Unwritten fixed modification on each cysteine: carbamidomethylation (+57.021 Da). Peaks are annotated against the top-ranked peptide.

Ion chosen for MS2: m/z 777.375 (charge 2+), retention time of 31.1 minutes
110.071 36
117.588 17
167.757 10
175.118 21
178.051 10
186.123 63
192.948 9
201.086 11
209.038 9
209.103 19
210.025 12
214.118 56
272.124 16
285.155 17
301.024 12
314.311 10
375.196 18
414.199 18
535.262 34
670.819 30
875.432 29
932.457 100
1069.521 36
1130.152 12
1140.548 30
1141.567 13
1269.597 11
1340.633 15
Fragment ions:
175.118 y1
375.196 y3
875.432 y8
932.457 y9
1069.521 y10
535.262 y10++
1140.548 y11
1269.597 y12
1340.633 y13
670.819 y13++
214.118 b2
285.155 b3
414.199 b4
186.123 a2
201.086 int. AE
209.103 int. AH
272.124 int. AEA
110.071 immonium H
First choice: NVAEAHGGMAQLAER (99%)
Molecular formula: C63H104N22O22S
Matched intensity: 83%
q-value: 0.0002
Source protein: Addiction module antidote protein (NITMOv2_0923, A0A0K2G9T5)
Position in protein: 43-57
Protein's organism: Nitrospira moscoviensis
Neutral mass: 1552.735 Da

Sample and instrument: Organism: Nitrospira moscoviensis. Recorded for this sample: run type: fraction series; strain: M-1; genome: NZ_CP011801.1; material: cells; medium: NOB mineral salts medium with nitrite; setting: membrane bioreactor, steady state; extract: soluble protein fraction, high pH reversed-phase fractionated; fraction: high pH fraction 3. Proteins were proteolysed with trypsin. MS used: Q Exactive.